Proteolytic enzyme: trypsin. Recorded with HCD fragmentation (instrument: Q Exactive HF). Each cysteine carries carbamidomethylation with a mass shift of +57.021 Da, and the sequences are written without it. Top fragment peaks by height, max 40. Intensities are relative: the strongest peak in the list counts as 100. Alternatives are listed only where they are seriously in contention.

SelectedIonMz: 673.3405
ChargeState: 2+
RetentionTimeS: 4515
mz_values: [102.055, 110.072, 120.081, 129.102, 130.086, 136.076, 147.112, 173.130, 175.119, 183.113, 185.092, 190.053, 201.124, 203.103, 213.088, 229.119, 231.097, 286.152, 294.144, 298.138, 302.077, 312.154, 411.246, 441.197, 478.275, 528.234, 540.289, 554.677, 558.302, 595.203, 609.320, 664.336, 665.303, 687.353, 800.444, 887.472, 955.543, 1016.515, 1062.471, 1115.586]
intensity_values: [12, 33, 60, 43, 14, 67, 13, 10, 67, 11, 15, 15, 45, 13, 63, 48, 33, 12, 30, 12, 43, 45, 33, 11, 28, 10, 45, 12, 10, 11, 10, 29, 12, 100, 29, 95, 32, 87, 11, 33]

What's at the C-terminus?
Arginine [R].

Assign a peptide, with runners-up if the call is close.
ETVESLFEVHR
Est. probability: 99%
Alternative assignments: none

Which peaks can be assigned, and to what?
y1 (175.119); y3 (411.246); y4 (540.289); y5 (687.353); y6 (800.444); y7 (887.472); y8 (1016.515); y9 (1115.586); y9²⁺ (558.302); b2 (231.097); b2-H2O (213.088); b3-H2O (312.154); b4-H2O (441.197); b5-H2O (528.234); a1 (102.055); a2 (203.103); prec-H2O²⁺ (664.336); internal-TV-CO (173.130); internal-TV-H2O (183.113); internal-TV (201.124); internal-VE (229.119); imm. H (110.072); imm. F (120.081)

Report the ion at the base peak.
m/z 687.353 is due to y5, that is, the last 5 residues (FEVHR), charge 1+.

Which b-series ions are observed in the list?
b2.